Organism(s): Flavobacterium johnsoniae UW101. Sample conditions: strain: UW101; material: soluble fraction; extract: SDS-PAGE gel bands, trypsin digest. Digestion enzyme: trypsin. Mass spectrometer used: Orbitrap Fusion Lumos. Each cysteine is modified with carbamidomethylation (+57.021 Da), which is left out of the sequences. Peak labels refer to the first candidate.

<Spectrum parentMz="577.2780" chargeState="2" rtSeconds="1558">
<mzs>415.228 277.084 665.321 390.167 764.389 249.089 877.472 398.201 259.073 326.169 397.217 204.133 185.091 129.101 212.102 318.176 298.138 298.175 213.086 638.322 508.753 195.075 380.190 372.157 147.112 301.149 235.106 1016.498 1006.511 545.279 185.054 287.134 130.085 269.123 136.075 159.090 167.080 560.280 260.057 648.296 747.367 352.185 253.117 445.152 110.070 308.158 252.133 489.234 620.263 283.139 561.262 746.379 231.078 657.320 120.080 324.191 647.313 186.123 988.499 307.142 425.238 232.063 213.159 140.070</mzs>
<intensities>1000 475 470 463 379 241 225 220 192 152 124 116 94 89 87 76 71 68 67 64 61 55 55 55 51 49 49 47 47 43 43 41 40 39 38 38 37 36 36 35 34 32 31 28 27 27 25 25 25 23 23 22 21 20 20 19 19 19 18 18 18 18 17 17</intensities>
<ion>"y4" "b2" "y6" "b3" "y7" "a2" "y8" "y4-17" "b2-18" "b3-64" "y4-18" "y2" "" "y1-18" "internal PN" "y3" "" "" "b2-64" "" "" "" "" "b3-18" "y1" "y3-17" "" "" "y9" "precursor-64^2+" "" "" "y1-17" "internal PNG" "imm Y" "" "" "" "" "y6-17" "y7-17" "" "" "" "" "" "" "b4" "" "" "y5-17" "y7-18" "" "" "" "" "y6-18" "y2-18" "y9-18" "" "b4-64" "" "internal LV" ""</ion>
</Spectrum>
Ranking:
1. M(ox)ELVSYPNGK, high
Modified residues: oxidation on M1
Organism: Flavobacterium johnsoniae
Precursor neutral mass: 1152.541 Da
Order not shown by the fragments: S5-Y6